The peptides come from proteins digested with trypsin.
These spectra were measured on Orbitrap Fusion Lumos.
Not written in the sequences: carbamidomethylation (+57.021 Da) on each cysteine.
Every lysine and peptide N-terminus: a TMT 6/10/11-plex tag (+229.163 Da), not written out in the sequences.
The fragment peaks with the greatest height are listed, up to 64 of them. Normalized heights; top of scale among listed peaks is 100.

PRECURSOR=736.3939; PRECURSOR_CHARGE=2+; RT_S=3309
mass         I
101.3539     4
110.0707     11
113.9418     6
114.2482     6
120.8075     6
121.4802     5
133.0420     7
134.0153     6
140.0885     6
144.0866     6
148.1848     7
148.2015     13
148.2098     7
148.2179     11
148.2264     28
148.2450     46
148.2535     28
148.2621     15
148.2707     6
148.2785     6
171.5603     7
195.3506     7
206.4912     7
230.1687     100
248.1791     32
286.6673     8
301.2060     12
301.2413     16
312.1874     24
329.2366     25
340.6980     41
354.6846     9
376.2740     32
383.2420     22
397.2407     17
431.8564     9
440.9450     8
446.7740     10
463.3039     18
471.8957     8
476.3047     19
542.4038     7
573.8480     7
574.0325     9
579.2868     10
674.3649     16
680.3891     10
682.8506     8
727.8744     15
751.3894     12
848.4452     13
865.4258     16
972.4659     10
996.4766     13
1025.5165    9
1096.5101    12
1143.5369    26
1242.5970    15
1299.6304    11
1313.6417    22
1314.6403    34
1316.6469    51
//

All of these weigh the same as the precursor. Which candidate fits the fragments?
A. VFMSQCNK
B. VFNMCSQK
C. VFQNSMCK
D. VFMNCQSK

Option D: VFMNCQSK. b and y ions matched in the spectrum: 7 for A, 7 for B, 6 for C and 9 for D.

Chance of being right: 99%
Peak identities:
133.0420  C(cam) immonium
230.1687  tag ion
301.2413  a1
329.2366  b1
376.2740  y1
463.3039  y2
476.3047  b2
727.8744  precursor-NH3^2
751.3894  y4
865.4258  y5
996.4766  y6
1096.5101  b7
1143.5369  y7